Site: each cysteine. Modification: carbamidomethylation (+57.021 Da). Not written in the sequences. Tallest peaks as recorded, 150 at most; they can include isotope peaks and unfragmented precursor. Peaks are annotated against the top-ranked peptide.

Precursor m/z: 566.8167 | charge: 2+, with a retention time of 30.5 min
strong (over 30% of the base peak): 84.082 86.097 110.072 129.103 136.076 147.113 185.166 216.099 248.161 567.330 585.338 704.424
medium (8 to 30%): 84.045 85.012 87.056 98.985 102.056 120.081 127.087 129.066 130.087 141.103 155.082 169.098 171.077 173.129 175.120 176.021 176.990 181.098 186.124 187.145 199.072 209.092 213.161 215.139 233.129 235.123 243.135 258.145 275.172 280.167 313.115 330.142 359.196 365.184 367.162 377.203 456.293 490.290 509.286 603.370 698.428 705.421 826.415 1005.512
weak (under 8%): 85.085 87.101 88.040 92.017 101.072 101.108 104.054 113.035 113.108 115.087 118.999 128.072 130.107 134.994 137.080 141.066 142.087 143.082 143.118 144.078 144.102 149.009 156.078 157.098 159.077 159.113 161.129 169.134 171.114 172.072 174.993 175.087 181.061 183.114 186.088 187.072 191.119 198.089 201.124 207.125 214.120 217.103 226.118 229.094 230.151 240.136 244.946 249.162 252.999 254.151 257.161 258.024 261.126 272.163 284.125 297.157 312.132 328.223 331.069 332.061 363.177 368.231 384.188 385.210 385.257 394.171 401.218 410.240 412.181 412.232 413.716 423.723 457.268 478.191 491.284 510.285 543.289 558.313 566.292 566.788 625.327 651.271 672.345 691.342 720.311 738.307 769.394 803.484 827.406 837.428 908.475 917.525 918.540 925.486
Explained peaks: 147.113: y1 +K, 248.161: y2 +T, 377.203: y3 +E, 490.290: y4 +I, 603.370: y5 +I, 704.424: y6 +T, 803.484: y7 +V, 917.525: y8 +N, 216.099: b2 +TN, 330.142: b3 +N, 129.103: y1-H2O, 130.087: y1-NH3, 230.151: y2-H2O, 359.196: y3-H2O, 198.089: b2-H2O, 199.072: b2-NH3, 312.132: b3-H2O, 313.115: b3-NH3, 412.181: b4-NH3, 625.327: b6-H2O, 558.313: parent-NH3++, 328.223: int(TII), 457.268: int(TIIE), 84.045: imm. E-H2O, 84.082: imm. K-NH3, 86.097: imm. L/I, 87.056: imm. N, 101.108: imm. K, 102.056: imm. E, 85.085: imm. K-NH3 iso1, 87.101: imm. L/I iso1, 130.107: y1-H2O iso1, 217.103: b2 iso1, 249.162: y2 iso1, 705.421: y6 iso1
Rank 1: TNNVTIIETK, 0.99
Mods: none; Molecular formula: C48H85N13O18; Mass error: +4.7 ppm; Matched intensity: 40%; Backbone bonds with an ion: 8 of 9; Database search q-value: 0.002; Precursor neutral mass: 1131.619 Da

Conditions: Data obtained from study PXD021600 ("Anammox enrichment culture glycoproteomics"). The study covers Candidatus Kuenenia stuttgartensis and Candidatus Brocadia sapporoensis. Peptides were produced with trypsin as the protease. Instrument: Q Exactive, HCD.